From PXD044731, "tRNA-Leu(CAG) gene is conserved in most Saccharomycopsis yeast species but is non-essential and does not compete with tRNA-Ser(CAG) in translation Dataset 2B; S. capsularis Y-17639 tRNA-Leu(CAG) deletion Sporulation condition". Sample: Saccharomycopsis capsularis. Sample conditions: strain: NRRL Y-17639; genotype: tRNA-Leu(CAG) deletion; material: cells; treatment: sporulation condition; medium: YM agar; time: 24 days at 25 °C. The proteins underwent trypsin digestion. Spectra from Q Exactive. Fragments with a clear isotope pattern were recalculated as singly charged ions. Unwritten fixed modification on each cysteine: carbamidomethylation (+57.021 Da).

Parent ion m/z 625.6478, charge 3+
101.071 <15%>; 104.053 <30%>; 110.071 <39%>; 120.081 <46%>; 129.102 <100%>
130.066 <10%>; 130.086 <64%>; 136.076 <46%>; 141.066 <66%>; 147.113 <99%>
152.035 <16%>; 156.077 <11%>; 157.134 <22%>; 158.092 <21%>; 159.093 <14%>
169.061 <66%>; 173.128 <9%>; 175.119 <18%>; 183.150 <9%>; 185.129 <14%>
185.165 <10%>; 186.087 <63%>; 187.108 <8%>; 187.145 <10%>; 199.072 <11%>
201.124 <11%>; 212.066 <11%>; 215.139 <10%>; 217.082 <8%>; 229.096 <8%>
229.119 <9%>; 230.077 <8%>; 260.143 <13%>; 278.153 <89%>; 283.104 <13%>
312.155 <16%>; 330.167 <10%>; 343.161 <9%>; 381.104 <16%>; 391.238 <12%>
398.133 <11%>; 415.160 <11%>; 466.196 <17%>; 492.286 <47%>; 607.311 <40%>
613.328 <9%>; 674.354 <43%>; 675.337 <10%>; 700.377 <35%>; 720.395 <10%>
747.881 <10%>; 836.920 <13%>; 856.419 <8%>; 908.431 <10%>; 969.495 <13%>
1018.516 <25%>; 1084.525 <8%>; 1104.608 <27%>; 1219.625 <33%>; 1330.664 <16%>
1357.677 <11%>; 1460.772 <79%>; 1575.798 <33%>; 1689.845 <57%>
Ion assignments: y1 +K = 147.113 | y2 +M = 278.153 | y3 +L = 391.238 | y4 +T = 492.286 | y5 +D = 607.311 | y6 +I = 720.395 | y9 +RDL = 1104.608 | y10 +D = 1219.625 | y11 2+ +Q = 674.354 | y12 +I = 1460.772 | y13 +D = 1575.798 | y14 +N = 1689.845 | b2 +AN = 186.087 | b4 +ND = 415.160 | y1-H2O = 129.102 | y1-NH3 = 130.086 | y2-H2O = 260.143 | y11-NH3 = 1330.664 | y14-NH3 2+ = 836.920 | b2-NH3 = 169.061 | b3-NH3 = 283.104 | b4-NH3 = 398.133 | a2 = 158.092 | int(TL-CO) = 187.145 | int(DT-H2O) = 199.072 | int(DI-CO) = 201.124 | int(TL) = 215.139 | int(DT) = 217.082 | int(DI) = 229.119 | int(ND) = 230.077 | int(IDT-H2O) = 312.155 | int(IDT) = 330.167 | int(NDI) = 343.161 | imm Q = 101.071 | imm M = 104.053
Candidate sequences:
#1 ANNDIQDRDLIDTLMK	99%
Mods: none | Calculated mass: 1873.9204 Da | Mass error: +0.6 ppm | Explained intensity: 68% | Cleavages seen: 12 of 15 | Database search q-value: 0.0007 | From protein: sterol 14alpha-demethylase (DASC09_039940, A0AAV5QPJ8) | Location: 271-286 | Measured neutral mass: 1873.922 Da